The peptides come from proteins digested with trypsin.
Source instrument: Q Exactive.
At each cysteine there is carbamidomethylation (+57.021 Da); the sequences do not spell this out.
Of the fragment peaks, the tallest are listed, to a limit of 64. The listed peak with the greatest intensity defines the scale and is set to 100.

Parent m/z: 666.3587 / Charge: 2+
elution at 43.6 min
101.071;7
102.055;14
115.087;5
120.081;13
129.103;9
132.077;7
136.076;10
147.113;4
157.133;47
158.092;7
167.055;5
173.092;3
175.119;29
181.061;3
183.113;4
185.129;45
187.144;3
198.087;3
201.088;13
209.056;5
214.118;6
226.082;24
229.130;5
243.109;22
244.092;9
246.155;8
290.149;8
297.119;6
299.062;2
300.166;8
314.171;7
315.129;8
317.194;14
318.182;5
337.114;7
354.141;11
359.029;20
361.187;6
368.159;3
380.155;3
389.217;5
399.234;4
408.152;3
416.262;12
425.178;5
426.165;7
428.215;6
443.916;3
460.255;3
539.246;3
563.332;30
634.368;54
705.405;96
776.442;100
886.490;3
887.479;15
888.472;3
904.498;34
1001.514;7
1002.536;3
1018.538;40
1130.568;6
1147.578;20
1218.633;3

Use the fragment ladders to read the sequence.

The precursor ion (m/z 666.3587, charge 2+) has a neutral mass of 1330.703 Da.

y series, read from the C-terminus, starting from water plus a proton (19.018):
y1 175.119: +156.101 = R
y2 246.155: +71.036 = A
y3 317.194: +71.039 = A
y4 416.262: +99.068 = V
y5 563.332: +147.070 = F
y6 634.368: +71.036 = A
y7 705.405: +71.037 = A
y8 776.442: +71.037 = A
y9 904.498: +128.056 = Q
y10 1018.538: +114.040 = N
y11 1147.578: +129.040 = E
y12 1218.633: +71.055 = A
Mass difference, last y ion to MH+: 113.08 = L/I

We read the b series from the N-terminus, starting from a proton (1.007):
b2 185.129: +184.122 = tentatively A + L/I, order unknown
b3 314.171: +129.042 = E
b4 428.215: +114.044 = N

The peptide that matches is LAENQAAAFVAAR, with a calculated mass of 1330.699 Da. The steps do not tell L from I, so the letters chosen there are not shown by the ladders.

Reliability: 0.99
Annotation: 101.07 (imm Q), 102.06 (imm E), 120.08 (imm F), 157.13 (a(2)), 158.09 (y(1)-NH3), 173.09 (AE-CO internal), 175.12 (y(1)), 185.13 (b(2)), 201.09 (AE internal), 214.12 (AAA internal), 226.08 (EN-H2O internal), 229.13 (y(2)-NH3), 243.11 (NQ internal), 244.09 (EN internal), 246.16 (y(2)), 290.15 (AAF internal), 297.12 (AEN-H2O internal), 300.17 (y(3)-NH3), 314.17 (b(3)), 315.13 (AEN internal), 317.19 (y(3)), 318.18 (AFV internal), 361.19 (AAAF internal), 389.22 (AAFV internal), 399.23 (y(4)-NH3), 416.26 (y(4)), 428.22 (b(4)), 539.25 (b(5)-NH3), 563.33 (y(5)), 634.37 (y(6)), 705.41 (y(7)), 776.44 (y(8)), 887.48 (y(9)-NH3), 904.50 (y(9)), 1001.51 (y(10)-NH3), 1018.54 (y(10)), 1130.57 (y(11)-NH3), 1147.58 (y(11)), 1218.63 (y(12))